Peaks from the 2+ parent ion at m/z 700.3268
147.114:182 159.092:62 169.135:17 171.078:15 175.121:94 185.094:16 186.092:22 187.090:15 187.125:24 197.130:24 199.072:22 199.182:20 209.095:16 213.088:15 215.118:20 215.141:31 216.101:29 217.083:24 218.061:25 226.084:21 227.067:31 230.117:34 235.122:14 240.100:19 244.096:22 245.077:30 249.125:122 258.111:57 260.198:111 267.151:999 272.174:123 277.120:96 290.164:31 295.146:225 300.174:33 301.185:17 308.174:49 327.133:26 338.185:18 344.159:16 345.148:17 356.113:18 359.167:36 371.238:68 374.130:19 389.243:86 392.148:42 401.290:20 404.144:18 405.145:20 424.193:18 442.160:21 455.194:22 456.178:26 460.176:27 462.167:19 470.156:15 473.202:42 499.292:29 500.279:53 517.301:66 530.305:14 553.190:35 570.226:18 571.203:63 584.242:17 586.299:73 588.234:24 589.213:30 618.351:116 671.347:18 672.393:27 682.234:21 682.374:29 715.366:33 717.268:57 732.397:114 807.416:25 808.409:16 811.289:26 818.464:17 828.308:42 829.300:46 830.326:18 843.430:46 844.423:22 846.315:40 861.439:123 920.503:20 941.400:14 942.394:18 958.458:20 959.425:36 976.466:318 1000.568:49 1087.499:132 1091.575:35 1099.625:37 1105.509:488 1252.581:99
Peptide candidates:
1. FFEDENTQELK, 0.99
Calculated mass: 1398.6303 Da | Cleavages seen: 10 of 10 | From protein: Proteasome 26S non-ATPase subunit 12 (692900, Q2F5W8) | Position in protein: 216-226 | Neutral mass: 1398.639 Da | Residues the ladder does not order: none
Peak labels: 147.114 is y1 | 216.101 is internal-NT | 217.083 is internal-ED-CO | 226.084 is internal-EN-H2O | 227.067 is internal-ED-H2O | 230.117 is internal-TQ | 240.100 is internal-QE-H2O | 244.096 is internal-EN | 245.077 is internal-ED | 249.125 is internal-FE-CO | 258.111 is internal-QE | 260.198 is y2 | 267.151 is a2 | 277.120 is internal-FE | 295.146 is b2 | 344.159 is internal-NTQ | 389.243 is y3 | 392.148 is internal-FED | 424.193 is b3 | 473.202 is internal-ENTQ | 499.292 is y4-H2O | 500.279 is y4-NH3 | 517.301 is y4 | 618.351 is y5 | 715.366 is y6-NH3 | 732.397 is y6 | 843.430 is y7-H2O | 861.439 is y7 | 958.458 is y8-H2O | 976.466 is y8 | 1087.499 is y9-H2O | 1105.509 is y9 | 1252.581 is y10

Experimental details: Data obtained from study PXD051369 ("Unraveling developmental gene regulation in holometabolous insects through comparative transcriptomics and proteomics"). Source species: Bombyx mori. The sample: material: whole animal; time: egg, freshly laid (white); stage: egg. Peptides were produced with trypsin as the protease. Setup: Orbitrap Exploris 480, HCD.